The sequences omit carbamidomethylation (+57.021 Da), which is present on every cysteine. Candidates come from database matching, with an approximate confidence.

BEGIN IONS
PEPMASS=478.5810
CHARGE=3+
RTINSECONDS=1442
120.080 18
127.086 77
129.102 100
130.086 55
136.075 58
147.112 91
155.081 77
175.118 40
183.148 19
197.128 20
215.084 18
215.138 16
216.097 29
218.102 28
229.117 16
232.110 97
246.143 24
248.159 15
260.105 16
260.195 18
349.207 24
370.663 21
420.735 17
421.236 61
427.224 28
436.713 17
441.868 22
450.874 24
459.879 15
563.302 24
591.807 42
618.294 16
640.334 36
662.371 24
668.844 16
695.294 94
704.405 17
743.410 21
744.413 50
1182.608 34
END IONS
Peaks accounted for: 147.112 y1; 248.159 y2; 349.207 y3; 563.302 y5; 662.371 y6; 1182.608 y11; 591.807 y11++; 640.334 y12++; 427.224 y12+++; 668.844 y13++; 155.081 b2; 129.102 y1-H2O; 130.086 y1-NH3; 127.086 a2; 618.294 internal-PPTNAH
Candidate: PGPPTNAHVVDTTK
Confidence: almost certain, 99%
Modified residues: none | Elemental formula: C62H100N18O21 | Monoisotopic mass: 1432.7310 Da | Share of listed intensity explained: 46% | Backbone bonds with an ion: 8 of 13 | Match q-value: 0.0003 | Taxon: Mus musculus | Order not fixed by the main ion series: P4-H8, V10-D11

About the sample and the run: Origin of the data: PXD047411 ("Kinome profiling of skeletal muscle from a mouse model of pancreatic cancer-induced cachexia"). Organism(s): Mus musculus. The sample: strain: C57BL/6J; material: quadriceps muscle; extract: multiplexed kinase inhibitor bead enrichment. The digesting enzyme was trypsin. MS/MS on Q Exactive HF, fragmentation by HCD.